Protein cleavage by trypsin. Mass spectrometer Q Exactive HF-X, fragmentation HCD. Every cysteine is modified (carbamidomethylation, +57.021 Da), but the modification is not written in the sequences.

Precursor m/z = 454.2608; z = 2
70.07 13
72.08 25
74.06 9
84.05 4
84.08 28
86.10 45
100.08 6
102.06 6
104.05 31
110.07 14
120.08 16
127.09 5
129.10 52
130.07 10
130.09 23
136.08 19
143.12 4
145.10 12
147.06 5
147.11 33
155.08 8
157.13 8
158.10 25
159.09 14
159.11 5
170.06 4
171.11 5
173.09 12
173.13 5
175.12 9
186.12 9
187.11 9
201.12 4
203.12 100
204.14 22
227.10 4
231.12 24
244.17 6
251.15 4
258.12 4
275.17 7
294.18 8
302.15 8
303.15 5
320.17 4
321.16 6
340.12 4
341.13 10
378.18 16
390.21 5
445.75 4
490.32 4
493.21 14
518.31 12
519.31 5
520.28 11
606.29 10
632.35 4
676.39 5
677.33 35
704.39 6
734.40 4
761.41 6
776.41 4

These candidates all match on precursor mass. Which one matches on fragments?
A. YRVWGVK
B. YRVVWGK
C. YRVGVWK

B

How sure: 90%
Marked peaks:
147.11: y1
204.14: y2
390.21: y3
320.17: b2
518.31: b4
704.39: b5
761.41: b6
129.10: y1-H2O
130.09: y1-NH3
186.12: y2-H2O
187.11: y2-NH3
303.15: b2-NH3
251.15: b4-NH3²⁺
490.32: a4
676.39: a5
445.75: p-NH3²⁺
72.08: V immonium
84.08: K-NH3 immonium
136.08: Y immonium
159.09: W immonium